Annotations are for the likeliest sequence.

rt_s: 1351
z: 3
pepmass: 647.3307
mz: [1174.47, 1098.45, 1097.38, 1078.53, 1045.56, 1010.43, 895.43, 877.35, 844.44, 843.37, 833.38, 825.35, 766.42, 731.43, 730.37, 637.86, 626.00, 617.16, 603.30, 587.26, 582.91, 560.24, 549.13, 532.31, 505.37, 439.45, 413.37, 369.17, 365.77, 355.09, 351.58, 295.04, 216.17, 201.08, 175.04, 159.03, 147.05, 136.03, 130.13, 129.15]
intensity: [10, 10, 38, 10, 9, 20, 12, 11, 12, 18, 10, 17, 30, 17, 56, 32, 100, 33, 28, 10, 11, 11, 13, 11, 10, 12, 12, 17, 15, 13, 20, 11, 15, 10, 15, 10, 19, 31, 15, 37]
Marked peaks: {"y1 +K": 147.05, "y4 +EQK": 532.31, "y5 +A": 603.30, "y6 +Y": 766.42, "y7 +E": 895.43, "y8 +D": 1010.43, "y9 +S": 1097.38, "y9++": 549.13, "b5": 617.16, "b6 +L": 730.37, "b6++": 365.77, "b7 +L": 843.37, "b9 +SD": 1045.56, "b10 +E": 1174.47, "b14++": 833.38, "y1-H2O": 129.15, "y7-H2O": 877.35, "b2-H2O": 201.08, "b7-H2O or b14-NH3++": 825.35, "Y immonium": 136.03, "b6 isotope": 731.43, "b7 isotope": 844.44, "y9 isotope": 1098.45}
First choice: AM[Oxidation]RELLLSDEYAEQKK
Conf.: 99%
Mods: oxidation on M2; Precursor mass error: -0.9 ppm; Bond coverage: 10 of 15; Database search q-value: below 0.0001; Stretches of unproven order: A1-L5, E13-Q14

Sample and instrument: Proteins were cut into peptides with trypsin. These are HCD spectra acquired on Orbitrap Fusion. Fragment m/z values are accurate only to about 0.5.